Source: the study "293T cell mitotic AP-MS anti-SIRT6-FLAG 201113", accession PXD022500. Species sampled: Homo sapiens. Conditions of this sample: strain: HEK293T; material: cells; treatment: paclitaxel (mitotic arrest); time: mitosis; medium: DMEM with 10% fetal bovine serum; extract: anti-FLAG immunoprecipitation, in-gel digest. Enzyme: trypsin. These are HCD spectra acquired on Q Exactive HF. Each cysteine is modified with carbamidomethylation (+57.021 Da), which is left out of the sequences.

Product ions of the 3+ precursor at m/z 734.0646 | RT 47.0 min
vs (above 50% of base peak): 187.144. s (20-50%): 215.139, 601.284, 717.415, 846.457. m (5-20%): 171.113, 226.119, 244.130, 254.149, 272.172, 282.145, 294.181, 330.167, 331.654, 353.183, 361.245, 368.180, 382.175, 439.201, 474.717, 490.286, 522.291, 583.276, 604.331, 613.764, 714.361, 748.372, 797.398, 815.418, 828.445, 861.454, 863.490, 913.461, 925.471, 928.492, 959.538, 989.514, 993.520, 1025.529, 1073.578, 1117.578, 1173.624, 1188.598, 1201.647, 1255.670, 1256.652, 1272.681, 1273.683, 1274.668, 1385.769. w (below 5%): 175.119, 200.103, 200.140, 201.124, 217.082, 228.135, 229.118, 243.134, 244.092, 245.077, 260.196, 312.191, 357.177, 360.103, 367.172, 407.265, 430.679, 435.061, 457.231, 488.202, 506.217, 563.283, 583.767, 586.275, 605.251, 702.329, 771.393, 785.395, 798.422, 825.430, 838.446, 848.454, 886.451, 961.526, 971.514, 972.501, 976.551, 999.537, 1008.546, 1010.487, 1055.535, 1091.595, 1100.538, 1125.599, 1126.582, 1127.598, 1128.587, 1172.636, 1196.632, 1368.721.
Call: TIDEDKLIAQNLELNETIK, 99%
PTMs: none; Formula: C95H162N24O35; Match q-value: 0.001; Source protein: Kinesin-like protein KIF11 (KIF11, P52732); Taxon: Homo sapiens; Observed mass: 2199.172 Da; Peptide ends: one end was not made by the enzyme; Stretches of unproven order: T1-I2, E4-K6, I18-K19
Peak labels:
* 260.196 = y2+
* 361.245 = y3+
* 490.286 = y4+
* 604.331 = y5+
* 717.415 = y6+
* 846.457 = y7+
* 959.538 = y8+
* 1073.578 = y9+
* 1201.647 = y10+
* 1272.681 = y11+
* 1385.769 = y12+
* 993.520 = y17++
* 215.139 = b2+
* 330.167 = b3+
* 702.329 = b6+
* 815.418 = b7+
* 928.492 = b8+
* 999.537 = b9+
* 1127.598 = b10+
* 828.445 = y7-H2O+
* 1255.670 = y11-NH3+
* 1368.721 = y12-NH3+
* 797.398 = b7-H2O+
* 187.144 = a2+
* 200.103 = AQ internal
* 200.140 = NL-CO internal
* 201.124 = ID-CO internal
* 217.082 = DE-CO internal
* 228.135 = NL internal
* 229.118 = ID internal
* 243.134 = LE internal
* 244.092 = NE internal
* 244.130 = DK internal
* 245.077 = DE internal
* 357.177 = NLE internal
* 360.103 = DED internal
* 488.202 = DEDK internal
* 1273.683 = y11+ iso1